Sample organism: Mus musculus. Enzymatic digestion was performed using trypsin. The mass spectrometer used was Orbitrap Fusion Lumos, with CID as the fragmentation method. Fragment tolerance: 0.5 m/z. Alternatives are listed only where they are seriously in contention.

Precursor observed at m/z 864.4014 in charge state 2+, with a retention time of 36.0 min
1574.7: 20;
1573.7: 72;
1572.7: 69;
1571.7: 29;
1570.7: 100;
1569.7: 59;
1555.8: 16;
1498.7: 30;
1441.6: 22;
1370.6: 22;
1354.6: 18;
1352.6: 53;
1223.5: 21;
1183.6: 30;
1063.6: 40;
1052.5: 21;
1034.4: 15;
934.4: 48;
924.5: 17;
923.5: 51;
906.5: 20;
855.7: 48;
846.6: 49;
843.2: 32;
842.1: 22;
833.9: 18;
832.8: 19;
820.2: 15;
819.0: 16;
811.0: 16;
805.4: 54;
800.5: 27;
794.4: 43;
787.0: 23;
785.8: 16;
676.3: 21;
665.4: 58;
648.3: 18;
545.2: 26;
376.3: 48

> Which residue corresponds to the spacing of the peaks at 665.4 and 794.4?
gap=129.0; residue=glutamate (E); residue mass=129.0

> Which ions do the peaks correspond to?
y1 +K(tmt) 376.3 | y3 +C(cam)E 665.4 | y4 +E 794.4 | y5 +E 923.5 | y6 +E 1052.5 | y7 +M 1183.6 | y9 +GN 1354.6 | y10 +S 1441.6 | b4 545.2 | b5 +M 676.3 | b6 +E 805.4 | b7 +E 934.4 | b8 +E 1063.6 | b9 +C(cam) 1223.5 | b10 +E 1352.6 | y6-H2O 1034.4 | y3-NH3 or a5 648.3 | y5-NH3 or a7 906.5 | prec-H2O++ 855.7 | y5 13C 924.5

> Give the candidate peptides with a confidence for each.
(tmt)-GSGNMEEEC(cam)EK(tmt) [0.99]

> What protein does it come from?
GDNF family receptor alpha-2 (Gfra2, O08842), residues 327 to 337.

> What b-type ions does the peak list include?
b4, b5, b6, b7, b8, b9 and b10.

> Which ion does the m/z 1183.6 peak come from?
The peak at m/z 1183.6 belongs to y7, i.e. the last 7 residues (MEEECEK), charge 1+.